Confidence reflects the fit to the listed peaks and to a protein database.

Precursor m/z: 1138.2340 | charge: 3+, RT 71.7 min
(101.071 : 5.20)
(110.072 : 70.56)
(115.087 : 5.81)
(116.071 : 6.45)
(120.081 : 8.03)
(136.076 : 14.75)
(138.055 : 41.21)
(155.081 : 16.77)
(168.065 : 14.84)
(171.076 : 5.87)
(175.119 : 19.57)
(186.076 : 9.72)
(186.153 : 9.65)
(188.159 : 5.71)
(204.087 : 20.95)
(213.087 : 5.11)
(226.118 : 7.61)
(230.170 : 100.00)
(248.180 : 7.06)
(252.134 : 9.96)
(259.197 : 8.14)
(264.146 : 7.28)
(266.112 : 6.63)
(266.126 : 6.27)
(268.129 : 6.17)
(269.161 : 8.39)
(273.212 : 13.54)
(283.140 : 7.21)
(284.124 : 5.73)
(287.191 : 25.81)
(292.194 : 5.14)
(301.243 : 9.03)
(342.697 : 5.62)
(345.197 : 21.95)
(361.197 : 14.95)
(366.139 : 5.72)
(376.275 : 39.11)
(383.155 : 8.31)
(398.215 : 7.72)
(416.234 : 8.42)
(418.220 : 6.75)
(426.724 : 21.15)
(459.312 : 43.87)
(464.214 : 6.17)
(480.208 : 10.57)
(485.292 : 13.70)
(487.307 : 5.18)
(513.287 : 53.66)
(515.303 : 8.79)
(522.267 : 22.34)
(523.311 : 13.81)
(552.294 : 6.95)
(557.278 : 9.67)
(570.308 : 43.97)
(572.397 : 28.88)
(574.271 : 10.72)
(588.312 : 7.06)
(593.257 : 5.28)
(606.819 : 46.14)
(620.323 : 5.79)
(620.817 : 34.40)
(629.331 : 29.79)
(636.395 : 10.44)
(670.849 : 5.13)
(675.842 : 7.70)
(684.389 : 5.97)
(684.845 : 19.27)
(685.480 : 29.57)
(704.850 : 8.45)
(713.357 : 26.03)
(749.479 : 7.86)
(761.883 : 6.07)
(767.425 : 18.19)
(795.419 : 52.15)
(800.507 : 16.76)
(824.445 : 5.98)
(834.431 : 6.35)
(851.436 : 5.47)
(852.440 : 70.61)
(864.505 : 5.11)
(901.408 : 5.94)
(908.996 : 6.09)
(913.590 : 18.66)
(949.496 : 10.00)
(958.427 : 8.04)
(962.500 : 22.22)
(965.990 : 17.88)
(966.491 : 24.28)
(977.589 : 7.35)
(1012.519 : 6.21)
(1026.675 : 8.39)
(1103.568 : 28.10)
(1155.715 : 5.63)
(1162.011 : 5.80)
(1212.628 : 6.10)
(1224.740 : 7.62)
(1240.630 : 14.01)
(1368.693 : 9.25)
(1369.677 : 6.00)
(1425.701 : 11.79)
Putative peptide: (+229.16)-GPEGPQGPPGHQGPP(+15.99)GPDEC(+57.02)EILDIIM(+15.99)K(+229.16)
ID confidence: 0.70
Observed mass: 3411.680 Da
Assignments: 230.170: whole tag, 852.440: b7, 110.072: Imm-H, 513.287: b3, 795.419: b6, 570.308: b4, 459.312: y2-CH4SO, 376.275: y1, 620.817: b11^2, 685.480: y4-CH4SO, 572.397: y3-CH4SO, 1103.568: b10, 713.357: b13^2, 287.191: b1, 684.845: b12^2, 913.590: y6-CH4SO, 767.425: a6, 800.507: y5-CH4SO, 1240.630: b11, 523.311: y2, 485.292: a3, 1425.701: b13, 574.271: PPGHQG internal, 480.208: PP(+15.99)GPD internal, 636.395: y3, 949.496: b8, 252.134: GPP internal, 1368.693: b12, 704.850: b13-NH3^2, 1026.675: y7-CH4SO, 383.155: P(+15.99)GPD internal, 259.197: a1, 749.479: y4, 675.842: b12-H2O^2, 977.589: y6, 283.140: GPQ internal, 552.294: b4-H2O, 266.112: PEG-H2O internal, 834.431: b7-H2O, 268.129: GPP(+15.99) internal, 1212.628: a11, 761.883: b14^2, 824.445: a7, 1162.011: b21^2, 284.124: PEG internal, 1155.715: y8-CH4SO, 101.071: Imm-Q, 864.505: y5

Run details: The specimen is from Homo sapiens. Conditions of this sample: run type: fraction series; material: corneal stroma tissue (surgical lenticule); clinical group: myopia; tmt channels: low myopia (3 pools) and high myopia (3 pools); fraction: fraction 5. Proteins were subjected to digestion with trypsin. Peptides were fragmented with HCD and the spectra were recorded on Q Exactive.